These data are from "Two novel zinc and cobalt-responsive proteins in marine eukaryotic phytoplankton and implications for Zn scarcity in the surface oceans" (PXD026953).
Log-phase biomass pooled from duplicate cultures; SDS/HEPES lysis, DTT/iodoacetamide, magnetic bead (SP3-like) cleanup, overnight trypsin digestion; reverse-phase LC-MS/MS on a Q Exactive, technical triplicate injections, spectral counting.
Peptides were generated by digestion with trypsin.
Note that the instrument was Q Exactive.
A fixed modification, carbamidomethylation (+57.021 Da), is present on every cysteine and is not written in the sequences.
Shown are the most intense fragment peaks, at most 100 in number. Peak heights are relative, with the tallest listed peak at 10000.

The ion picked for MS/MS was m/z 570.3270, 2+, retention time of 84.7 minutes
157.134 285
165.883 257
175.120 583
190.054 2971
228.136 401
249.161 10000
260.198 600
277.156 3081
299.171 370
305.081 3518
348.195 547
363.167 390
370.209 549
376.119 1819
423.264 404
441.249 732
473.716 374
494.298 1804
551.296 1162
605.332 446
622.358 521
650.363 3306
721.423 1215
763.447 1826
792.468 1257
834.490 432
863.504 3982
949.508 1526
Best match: YLAAVQAYLK
Probability correct: 0.99
Alternatives: n/a
Molecular formula: C55H86N12O14
Precursor error: +0.7 ppm
Intensity explained: 58%
Order taken from the database: Y1-L2, L9-K10
Fragment matches:
228.136	VQ internal
249.161	a2
260.198	y2
277.156	b2
299.171	AVQ internal
348.195	b3
363.167	QAY internal
370.209	AAVQ internal
423.264	y3
494.298	y4
605.332	y5-17
622.358	y5
721.423	y6
792.468	y7
863.504	y8